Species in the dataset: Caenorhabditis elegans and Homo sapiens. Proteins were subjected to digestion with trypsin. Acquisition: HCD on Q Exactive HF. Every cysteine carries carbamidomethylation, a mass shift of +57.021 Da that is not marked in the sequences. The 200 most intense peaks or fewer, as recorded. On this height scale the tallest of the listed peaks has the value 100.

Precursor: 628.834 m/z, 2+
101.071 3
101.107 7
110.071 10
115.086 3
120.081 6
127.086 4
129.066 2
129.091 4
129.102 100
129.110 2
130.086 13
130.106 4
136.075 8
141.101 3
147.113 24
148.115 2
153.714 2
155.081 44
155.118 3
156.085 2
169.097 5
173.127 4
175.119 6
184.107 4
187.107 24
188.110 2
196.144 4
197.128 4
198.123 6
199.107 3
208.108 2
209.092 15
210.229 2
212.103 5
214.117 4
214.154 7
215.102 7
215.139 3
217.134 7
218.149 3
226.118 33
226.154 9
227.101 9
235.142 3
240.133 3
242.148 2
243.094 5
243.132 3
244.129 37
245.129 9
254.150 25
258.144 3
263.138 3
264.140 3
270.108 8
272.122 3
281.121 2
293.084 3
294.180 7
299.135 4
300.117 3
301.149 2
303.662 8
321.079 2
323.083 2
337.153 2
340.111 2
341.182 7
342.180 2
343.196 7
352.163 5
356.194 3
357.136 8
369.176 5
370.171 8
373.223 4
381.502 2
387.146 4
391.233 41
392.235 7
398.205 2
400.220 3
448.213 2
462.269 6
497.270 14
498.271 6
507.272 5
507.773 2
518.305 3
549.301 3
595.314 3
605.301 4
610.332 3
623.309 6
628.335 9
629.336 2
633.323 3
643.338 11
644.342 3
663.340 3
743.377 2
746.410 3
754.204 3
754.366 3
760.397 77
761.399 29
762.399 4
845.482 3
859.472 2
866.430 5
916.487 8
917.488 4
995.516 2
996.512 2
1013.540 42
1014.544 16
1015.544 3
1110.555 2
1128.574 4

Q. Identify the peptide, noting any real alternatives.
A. KDPGVPNSAPFK [firm]

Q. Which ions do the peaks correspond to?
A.
ion	m/z
y1-H2O	129.102
y7	760.397
PG internal	155.081
y10	1013.540
y3	391.233
b2	244.129
b2-H2O	226.118
y7 isotope	761.399
PGV internal	254.150
y1	147.113
y10 isotope	1014.544
b5	497.270
y1-NH3	130.086
PF internal	245.129
b2-NH3	227.101
DPG internal	270.108
y9	916.487
PNSA internal	370.171
y2	294.180
y3 isotope	392.235
b3	341.182
PF-CO internal	217.134
a1	101.107
y4	462.269
b5 isotope	498.271
F immonium	120.081
y10++	507.272
b9	866.430
DPGV internal	369.176
PN internal	212.103
AP internal	169.097
PNS internal	299.135
VP internal	197.128
PN-CO internal	184.107
y11	1128.574
y1-H2O isotope	130.106
y9 isotope	917.488
y3-H2O	373.223
PG-CO internal	127.086
y7 2nd isotope	762.399
y5	549.301
AP-CO internal	141.101
y6	663.340
y10 2nd isotope	1015.544
y8	859.472
PG internal isotope	156.085
y7-NH3	743.377
y10++ isotope	507.773
b4	398.205
b11	1110.555
y1 isotope	148.115

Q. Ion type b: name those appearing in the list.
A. b2, b3, b4, b5, b9 and b11.

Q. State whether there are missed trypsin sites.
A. 1 in total, after K1.